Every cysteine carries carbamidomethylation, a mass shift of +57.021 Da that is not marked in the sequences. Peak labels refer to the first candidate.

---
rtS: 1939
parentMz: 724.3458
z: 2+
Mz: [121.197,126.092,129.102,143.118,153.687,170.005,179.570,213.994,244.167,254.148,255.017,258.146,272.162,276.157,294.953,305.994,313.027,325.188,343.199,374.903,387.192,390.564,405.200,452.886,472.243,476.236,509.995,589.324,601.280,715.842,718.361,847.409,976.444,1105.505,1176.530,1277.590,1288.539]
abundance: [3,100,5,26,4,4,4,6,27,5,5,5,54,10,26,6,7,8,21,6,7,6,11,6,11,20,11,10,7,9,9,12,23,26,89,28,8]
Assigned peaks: y2 276.16, y3 405.20, y4 476.24, y5 589.32, y6 718.36, y7 847.41, y8 976.44, y9 1105.51, y10 1176.53, y11 1277.59, b2 272.16, b3 343.20, b4 472.24, b5 601.28, y1-H2O 129.10, y2-H2O 258.15, y3-H2O 387.19, b2-H2O 254.15, b3-H2O 325.19, a1 143.12, a2 244.17, p-NH3++ 715.84
Leading candidate: [Acetyl]-KTAEEEELAEEK
Certainty: 0.98
Alternatives: none
Modified residues: acetylation on the N-terminus | Calculated mass: 1446.6726 Da | Precursor mass error: +3.1 ppm | Share of listed intensity explained: 68% | Backbone bonds with an ion: 10 of 11 | From protein: Nucleolar protein 8 (NOL8, Q76FK4) | Species: Homo sapiens

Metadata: The sample was sourced from Homo sapiens. Proteolysis was carried out with trypsin. MS/MS fragmentation: HCD.